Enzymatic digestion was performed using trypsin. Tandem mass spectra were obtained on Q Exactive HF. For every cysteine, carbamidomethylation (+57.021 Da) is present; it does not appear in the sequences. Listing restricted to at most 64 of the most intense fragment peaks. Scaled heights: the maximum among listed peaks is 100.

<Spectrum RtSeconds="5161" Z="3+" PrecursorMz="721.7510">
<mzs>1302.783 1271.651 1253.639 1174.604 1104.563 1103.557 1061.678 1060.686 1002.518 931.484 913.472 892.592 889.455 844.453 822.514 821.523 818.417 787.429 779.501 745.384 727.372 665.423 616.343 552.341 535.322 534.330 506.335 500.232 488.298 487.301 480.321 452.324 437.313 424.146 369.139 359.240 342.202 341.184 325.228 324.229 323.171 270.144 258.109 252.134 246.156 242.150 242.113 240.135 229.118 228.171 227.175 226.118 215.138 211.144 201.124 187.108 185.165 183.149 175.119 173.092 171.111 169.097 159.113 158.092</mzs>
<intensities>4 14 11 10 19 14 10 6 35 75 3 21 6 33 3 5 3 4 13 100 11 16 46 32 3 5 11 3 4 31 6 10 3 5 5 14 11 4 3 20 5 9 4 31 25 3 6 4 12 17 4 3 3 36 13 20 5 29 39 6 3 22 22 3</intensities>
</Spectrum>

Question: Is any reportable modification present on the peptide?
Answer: No, nothing to report.

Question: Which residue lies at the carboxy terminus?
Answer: R (arginine).

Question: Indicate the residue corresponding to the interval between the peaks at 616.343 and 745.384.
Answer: A difference of 129.041 is observed; it matches glutamate (E), residue mass 129.043.

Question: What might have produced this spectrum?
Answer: VKPLILDLPATASVEEQIAR
Estimated confidence: almost certain
Alternatives: n/a

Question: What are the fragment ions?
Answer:
745.384,y6
931.484,y8
616.343,y5
175.119,y1
211.144,b2-NH3
1002.518,y9
844.453,y7
552.341,int(PLILD)
487.301,y4
252.134,int(PAT-H2O)
246.156,y2
169.097,int(PA)
159.113,int(SV-CO)
892.592,b8
324.229,b6-NH3++
187.108,int(SV)
1104.563,y10 M+1
228.171,b2
665.423,int(PLILDL)
1103.557,y10
1271.651,y12
359.240,y3
201.124,int(LD-CO)
779.501,b7
229.118,int(LD)
727.372,y6-H2O
342.202,int(ILD)
1253.639,y12-H2O
452.324,int(KPLI)
1174.604,y11
270.144,int(PAT)
1060.686,b10
173.092,int(AT)
1302.783,b13-NH3
341.184,int(PATA)
227.175,int(LI)
258.109,int(EQ)
158.092,y1-NH3
325.228,b3
913.472,y8-H2O
500.232,int(EEQI)
437.313,int(PLIL)
242.150,int(QI)

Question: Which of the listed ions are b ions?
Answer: b2, b3, b7, b8 and b10.